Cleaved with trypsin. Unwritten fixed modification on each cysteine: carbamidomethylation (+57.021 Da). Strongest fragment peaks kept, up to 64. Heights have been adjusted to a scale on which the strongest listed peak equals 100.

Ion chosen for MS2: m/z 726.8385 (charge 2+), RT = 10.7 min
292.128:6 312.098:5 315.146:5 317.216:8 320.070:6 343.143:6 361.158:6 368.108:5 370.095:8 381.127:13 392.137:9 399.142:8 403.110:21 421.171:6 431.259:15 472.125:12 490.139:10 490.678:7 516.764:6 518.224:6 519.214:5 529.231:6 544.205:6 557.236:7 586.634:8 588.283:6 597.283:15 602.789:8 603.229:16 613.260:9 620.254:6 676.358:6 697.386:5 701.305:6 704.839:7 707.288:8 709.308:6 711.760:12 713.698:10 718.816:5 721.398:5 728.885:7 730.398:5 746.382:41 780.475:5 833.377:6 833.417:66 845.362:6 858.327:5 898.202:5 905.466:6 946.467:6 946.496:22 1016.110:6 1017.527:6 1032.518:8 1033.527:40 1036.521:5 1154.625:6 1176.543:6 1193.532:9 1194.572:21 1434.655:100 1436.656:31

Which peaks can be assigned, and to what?
317.22: y3 +GLK, 431.26: y5 +GG, 746.38: y7 +WE, 833.42: y8 +S, 946.50: y9 +L, 1033.53: y10 +S, 597.28: y11++ +C, 620.25: b5, 707.29: b6 +S, 1176.54: y11-NH3, 588.28: y11-H2O++, 403.11: b3-NH3, 490.14: b4-NH3, 603.23: b5-NH3, 392.14: a3

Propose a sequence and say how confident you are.
QMCSLSWEGGGLK - very strong, 99%

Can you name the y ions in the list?
y3, y5, y7, y8, y9, y10 and y11.

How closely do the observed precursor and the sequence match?
Theoretical m/z = 726.8341, thus error = +6.0 ppm.

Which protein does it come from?
WD repeat-containing protein 35 (Wdr35, Q8BND3), residues 305 to 317; number of other genes with the same peptide: 1.